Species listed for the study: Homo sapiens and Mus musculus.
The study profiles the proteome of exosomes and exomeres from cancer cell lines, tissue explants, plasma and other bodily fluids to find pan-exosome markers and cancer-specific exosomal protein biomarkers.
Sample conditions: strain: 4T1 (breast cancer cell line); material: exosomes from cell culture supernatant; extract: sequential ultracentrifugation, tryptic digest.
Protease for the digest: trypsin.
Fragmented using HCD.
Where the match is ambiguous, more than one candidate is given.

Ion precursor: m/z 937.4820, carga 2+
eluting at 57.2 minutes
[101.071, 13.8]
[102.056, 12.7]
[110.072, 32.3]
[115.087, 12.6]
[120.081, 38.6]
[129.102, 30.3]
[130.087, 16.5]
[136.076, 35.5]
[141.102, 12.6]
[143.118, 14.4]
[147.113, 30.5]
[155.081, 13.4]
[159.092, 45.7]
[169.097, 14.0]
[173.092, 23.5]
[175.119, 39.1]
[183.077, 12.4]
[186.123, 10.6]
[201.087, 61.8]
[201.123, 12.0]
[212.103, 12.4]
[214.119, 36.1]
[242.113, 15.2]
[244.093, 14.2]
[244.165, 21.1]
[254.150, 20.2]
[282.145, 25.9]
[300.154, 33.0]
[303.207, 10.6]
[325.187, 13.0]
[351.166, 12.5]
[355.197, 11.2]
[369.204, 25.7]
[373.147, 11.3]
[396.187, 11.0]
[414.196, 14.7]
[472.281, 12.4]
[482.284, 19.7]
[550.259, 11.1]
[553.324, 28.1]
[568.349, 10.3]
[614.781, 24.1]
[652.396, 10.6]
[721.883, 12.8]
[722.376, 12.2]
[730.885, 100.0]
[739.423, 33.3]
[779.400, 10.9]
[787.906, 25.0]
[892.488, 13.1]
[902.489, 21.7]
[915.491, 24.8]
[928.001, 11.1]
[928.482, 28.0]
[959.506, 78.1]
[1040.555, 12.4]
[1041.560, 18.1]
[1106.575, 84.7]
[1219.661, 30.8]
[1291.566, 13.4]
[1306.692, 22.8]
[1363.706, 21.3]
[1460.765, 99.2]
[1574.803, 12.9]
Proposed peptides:
#1 EAVNPGSLFGYSVALH(+57.02)R (0.90)
Modified residues: carbamidomethylation on H16; Monoisotopic mass: 1872.9482 Da; Precursor mass error: +0.6 ppm; Matched intensity: 72%; Cleavages seen: 15 of 16; Measured neutral mass: 1872.949 Da; Order taken from the database: E1-A2
Peak identities:
102.056: a1
110.072: H immonium
120.081: F immonium
136.076: Y immonium
155.081: int PG
173.092: a2
175.119: y1
183.077: b2-H2O
186.123: int VN-CO
201.087: b2
201.123: int SL
212.103: int NP
214.119: int VN
242.113: int PGS
282.145: b3-H2O
300.154: b3
355.197: int PGSL
369.204: y2
396.187: b4-H2O
414.196: b4
482.284: y3
550.259: b6-H2O
553.324: y4
652.396: y5
721.883: y13-H2O^2
722.376: y13-NH3^2
730.885: y13^2
739.423: y6
779.400: y14-NH3^2
787.906: y14^2
902.489: y7
928.482: precursor-H2O^2
959.506: y8
1106.575: y9
1219.661: y10
1306.692: y11
1363.706: y12
1460.765: y13
1574.803: y14